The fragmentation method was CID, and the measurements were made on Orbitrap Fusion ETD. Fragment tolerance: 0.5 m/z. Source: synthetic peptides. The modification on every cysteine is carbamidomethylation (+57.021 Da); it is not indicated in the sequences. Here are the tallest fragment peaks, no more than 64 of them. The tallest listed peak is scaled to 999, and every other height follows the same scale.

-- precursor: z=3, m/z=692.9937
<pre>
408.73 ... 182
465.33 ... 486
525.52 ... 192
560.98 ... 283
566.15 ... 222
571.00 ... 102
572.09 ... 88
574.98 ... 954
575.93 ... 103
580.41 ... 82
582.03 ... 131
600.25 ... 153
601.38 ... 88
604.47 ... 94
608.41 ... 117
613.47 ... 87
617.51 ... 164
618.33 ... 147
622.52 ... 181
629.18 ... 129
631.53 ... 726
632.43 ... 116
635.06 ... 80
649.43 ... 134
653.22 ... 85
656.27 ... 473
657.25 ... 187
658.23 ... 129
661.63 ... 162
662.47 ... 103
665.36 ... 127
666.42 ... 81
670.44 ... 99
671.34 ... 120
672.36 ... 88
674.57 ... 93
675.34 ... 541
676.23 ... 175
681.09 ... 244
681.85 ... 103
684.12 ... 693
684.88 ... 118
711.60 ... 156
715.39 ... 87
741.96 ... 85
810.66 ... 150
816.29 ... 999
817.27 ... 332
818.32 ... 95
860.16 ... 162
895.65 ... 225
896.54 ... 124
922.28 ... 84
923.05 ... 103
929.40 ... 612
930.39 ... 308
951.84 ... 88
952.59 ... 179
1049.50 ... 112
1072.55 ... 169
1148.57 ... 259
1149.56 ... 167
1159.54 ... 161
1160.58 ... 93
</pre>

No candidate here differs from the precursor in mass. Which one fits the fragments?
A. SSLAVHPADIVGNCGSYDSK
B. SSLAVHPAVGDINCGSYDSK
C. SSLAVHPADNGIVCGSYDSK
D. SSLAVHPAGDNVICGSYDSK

Candidate D, SSLAVHPAGDNVICGSYDSK.

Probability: 99%
Matched peaks: y8++ at 465.33, b11++ at 525.52, b12++ at 574.98, y11++ or y18-H2O+++ at 629.18, b13++ at 631.53, y18+++ at 635.06, y6+ at 656.27, y6+ isotope at 657.25, b14++ at 711.60, y14++ at 741.96, y15++ at 810.66, y7+ at 816.29, y7+ isotope at 817.27, y16++ at 860.16, y17++ at 895.65, y8+ at 929.40, y8+ isotope at 930.39, b11+ at 1049.50, b12+ at 1148.57, b12+ isotope at 1149.56